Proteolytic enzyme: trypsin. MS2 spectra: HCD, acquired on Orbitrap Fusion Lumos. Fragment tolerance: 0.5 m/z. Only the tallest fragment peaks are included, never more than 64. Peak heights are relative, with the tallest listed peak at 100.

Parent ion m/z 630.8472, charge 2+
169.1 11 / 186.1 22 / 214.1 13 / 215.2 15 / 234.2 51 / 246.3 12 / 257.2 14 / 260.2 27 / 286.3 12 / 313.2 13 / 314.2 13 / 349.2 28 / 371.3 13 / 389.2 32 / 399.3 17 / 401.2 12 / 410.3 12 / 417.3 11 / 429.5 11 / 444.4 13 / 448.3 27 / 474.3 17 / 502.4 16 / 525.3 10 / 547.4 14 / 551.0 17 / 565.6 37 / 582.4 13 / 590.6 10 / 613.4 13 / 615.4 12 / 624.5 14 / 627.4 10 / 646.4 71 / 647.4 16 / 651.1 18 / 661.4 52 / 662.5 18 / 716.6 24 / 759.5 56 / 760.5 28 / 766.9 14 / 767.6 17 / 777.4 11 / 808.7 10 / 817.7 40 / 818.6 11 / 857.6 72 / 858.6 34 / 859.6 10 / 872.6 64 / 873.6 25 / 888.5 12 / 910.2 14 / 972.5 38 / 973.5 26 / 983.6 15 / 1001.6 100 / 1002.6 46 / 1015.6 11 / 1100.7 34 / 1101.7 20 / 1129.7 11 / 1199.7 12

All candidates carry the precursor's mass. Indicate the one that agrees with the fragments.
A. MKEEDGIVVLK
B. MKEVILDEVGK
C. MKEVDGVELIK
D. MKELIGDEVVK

D

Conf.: high
Assigned peaks: 246.3 is y2, 260.2 is b2, 371.3 is b3-18, 389.2 is b3, 474.3 is y4, 502.4 is b4, 565.6 is y10(2+), 615.4 is b5, 646.4 is y6, 647.4 is y6+i, 759.5 is y7, 760.5 is y7+i, 872.6 is y8, 873.6 is y8+i, 888.5 is a8, 983.6 is y9-18, 1001.6 is y9, 1002.6 is y9+i, 1015.6 is b9, 1129.7 is y10